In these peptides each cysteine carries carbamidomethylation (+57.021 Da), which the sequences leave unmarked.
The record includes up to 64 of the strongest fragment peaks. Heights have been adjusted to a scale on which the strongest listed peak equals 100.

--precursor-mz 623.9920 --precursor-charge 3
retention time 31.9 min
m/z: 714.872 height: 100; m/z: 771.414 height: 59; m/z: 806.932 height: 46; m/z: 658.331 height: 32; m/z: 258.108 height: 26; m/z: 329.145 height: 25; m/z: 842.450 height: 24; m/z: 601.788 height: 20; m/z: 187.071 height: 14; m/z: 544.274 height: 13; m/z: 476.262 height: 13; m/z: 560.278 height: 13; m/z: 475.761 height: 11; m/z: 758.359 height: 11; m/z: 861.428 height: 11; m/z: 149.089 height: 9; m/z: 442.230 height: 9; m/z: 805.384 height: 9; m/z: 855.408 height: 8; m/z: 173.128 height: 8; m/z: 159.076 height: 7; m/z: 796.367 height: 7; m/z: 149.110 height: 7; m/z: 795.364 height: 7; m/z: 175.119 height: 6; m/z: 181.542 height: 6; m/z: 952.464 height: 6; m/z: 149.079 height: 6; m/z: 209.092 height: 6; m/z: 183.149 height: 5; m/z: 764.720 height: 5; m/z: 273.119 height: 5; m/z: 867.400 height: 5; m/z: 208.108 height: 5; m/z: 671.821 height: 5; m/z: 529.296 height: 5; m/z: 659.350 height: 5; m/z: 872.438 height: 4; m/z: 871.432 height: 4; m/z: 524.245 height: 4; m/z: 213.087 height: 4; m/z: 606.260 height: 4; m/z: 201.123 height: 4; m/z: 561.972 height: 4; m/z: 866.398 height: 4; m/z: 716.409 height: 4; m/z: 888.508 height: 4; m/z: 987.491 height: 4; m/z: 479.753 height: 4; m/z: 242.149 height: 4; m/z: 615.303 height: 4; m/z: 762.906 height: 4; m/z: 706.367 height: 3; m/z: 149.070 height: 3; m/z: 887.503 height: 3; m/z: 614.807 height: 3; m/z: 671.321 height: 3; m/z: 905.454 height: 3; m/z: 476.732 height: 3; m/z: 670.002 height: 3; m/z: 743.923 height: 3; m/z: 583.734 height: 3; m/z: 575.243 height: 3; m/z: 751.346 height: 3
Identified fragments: 175.119 is y1 +R, 479.753 is y7^2, 544.274 is y8^2 +E, 601.788 is y9^2 +D, 658.331 is y10^2 +L, 714.872 is y11^2 +L, 771.414 is y12^2 +I, 806.932 is y13^2 +A, 842.450 is y14^2 +A, 561.972 is y14^3, 187.071 is b2 +DA, 258.108 is b3 +A, 329.145 is b4 +A, 442.230 is b5 +I, 762.906 is y12-NH3^2, 159.076 is a2
Sequence: DAAAILLDEQNKRPCR [99%]
Modified residues: only the fixed ones; Calculated mass: 1868.9527 Da; Intensity explained: 60%; Protein match: Zinc finger matrin-type protein 5 (ZMAT5, Q9UDW3); Protein positions: 43-58; Precursor neutral mass: 1868.954 Da

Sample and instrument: Species sampled: Homo sapiens. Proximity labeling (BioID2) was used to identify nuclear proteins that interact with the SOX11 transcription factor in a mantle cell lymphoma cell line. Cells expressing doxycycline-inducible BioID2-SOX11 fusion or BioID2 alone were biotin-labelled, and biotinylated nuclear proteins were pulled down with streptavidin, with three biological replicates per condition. Experimental condition: strain: JVM2; material: nuclear protein extract; genotype: BioID2-SOX11 fusion; treatment: doxycycline 0.1 ug/mL and biotin 50 uM; time: 24 h; extract: streptavidin pull-down of biotinylated proteins. The protein sample was treated with trypsin for digestion. The instrument was Orbitrap Fusion Lumos, and the fragmentation method was HCD.